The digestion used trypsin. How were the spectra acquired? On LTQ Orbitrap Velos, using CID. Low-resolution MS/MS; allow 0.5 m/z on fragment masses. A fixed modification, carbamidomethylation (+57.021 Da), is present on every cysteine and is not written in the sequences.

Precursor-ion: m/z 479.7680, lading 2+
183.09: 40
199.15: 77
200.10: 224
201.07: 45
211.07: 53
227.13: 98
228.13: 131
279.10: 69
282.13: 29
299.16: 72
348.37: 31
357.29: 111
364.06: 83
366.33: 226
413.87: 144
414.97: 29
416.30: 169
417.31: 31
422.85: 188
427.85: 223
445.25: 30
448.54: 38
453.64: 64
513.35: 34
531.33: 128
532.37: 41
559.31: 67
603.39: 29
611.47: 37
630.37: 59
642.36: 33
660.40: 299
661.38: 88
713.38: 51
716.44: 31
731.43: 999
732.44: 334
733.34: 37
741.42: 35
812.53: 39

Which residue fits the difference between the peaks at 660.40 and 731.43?
A residue mass of 71.04, that of alanine (A), matches the observed gap of 71.03.

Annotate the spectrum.
416.30 y3; 531.33 y4; 660.40 y5; 731.43 y6; 366.33 y6++; 422.85 y7++; 228.13 b2; 299.16 b3; 812.53 b7; 513.35 y4-H2O; 642.36 y5-H2O; 713.38 y6-H2O; 357.29 y6-H2O++; 413.87 y7-H2O++; 211.07 b2-NH3; 282.13 b3-NH3; 200.10 a2; 417.31 y3 M+1; 532.37 y4 M+1; 661.38 y5 M+1; 732.44 y6 M+1

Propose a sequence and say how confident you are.
1) NLAEDLRK (99%)